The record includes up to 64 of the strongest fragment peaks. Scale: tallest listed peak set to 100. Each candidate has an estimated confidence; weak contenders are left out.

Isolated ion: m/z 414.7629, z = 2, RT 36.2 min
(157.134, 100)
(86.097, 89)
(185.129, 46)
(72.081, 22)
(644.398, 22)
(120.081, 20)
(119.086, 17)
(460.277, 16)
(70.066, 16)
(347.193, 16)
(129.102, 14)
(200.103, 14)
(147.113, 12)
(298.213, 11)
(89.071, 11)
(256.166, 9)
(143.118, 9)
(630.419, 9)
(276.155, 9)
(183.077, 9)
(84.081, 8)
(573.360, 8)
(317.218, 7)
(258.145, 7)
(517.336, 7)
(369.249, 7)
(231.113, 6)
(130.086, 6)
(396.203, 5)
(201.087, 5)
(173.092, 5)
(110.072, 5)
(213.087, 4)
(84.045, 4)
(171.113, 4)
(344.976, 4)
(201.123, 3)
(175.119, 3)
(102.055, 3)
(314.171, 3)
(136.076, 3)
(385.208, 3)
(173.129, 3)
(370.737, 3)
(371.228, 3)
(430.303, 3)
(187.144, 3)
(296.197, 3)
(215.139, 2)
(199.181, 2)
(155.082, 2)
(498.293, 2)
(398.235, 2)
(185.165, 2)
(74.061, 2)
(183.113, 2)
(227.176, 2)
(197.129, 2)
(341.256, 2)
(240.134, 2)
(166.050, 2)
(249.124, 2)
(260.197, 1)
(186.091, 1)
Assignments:
147.113	y1
276.155	y2
347.193	y3
460.277	y4
573.360	y5
644.398	y6
185.129	b2
256.166	b3
369.249	b4
129.102	y1-H2O
130.086	y1-NH3
258.145	y2-H2O
157.134	a2
341.256	a4
173.092	int. AE-CO
183.077	int. AE-H2O
199.181	int. IL-CO
201.087	int. AE
227.176	int. IL
298.213	int. LAI
314.171	int. LAE
84.045	immonium E-H2O
84.081	immonium K-NH3
86.097	immonium L/I
102.055	immonium E
First choice: ALAILAEK (near certain, 99%)
Chemical formula: C38H69N9O11 | Protein match: 2-(1,2-epoxy-1,2-dihydrophenyl)acetyl-CoA isomerase (H16_A3593, Q0K5S0) | Protein's organism: Cupriavidus necator | Measured neutral mass: 827.511 Da

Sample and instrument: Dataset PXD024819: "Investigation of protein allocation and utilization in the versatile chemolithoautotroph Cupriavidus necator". Sample source (organism): Cupriavidus necator H16. The sample was digested using trypsin. Peptides were fragmented with HCD and the spectra were recorded on Q Exactive HF.